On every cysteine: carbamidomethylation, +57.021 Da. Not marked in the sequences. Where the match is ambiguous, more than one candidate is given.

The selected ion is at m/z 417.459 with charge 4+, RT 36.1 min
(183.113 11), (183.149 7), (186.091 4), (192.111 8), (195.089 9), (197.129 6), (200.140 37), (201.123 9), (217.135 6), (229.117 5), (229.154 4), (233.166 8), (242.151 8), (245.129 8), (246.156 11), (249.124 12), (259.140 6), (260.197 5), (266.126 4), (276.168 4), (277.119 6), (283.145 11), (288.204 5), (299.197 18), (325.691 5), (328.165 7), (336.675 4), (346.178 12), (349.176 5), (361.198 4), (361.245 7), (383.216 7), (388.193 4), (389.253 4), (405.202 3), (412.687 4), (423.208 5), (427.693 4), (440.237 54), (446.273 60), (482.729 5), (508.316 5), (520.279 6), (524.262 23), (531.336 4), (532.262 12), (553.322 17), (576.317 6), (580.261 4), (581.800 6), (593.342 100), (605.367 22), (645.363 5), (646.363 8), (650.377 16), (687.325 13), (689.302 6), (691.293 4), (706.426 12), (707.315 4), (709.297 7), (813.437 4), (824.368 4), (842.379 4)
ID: FEEVVVEYPIGHAR plus a sodium ion in place of a proton (+21.982 Da), site not determined
Certainty: strong
Other candidates: none
Matched peaks:
192.111  y3++
246.156  y2
249.124  a2
266.126  GHA internal
277.119  b2
325.691  y6++
383.216  y3
423.208  y4-NH3
440.237  y4
553.322  y5
581.800  y10++
650.377  y6
813.437  y7

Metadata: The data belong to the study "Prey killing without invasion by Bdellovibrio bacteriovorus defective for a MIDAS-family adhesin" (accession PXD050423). Proteomics of empty E. coli prey bdelloplasts left after predation by a Bdellovibrio bacteriovorus mutant lacking the MIDAS adhesin gene bd0875. The aim was to show that predator proteins secreted during failed invasion remain in the dead prey. A single enriched sample was analysed. Recorded for this sample: organism: Escherichia coli prey with Bdellovibrio bacteriovorus predator; strain: B. bacteriovorus HD100 Δbd0875 on E. coli S17-1; material: empty bdelloplasts enriched by Percoll gradient; genotype: predator deletion of bd0875 (MIDAS adhesin). The digestion used trypsin. Instrument and fragmentation method: Q Exactive, HCD.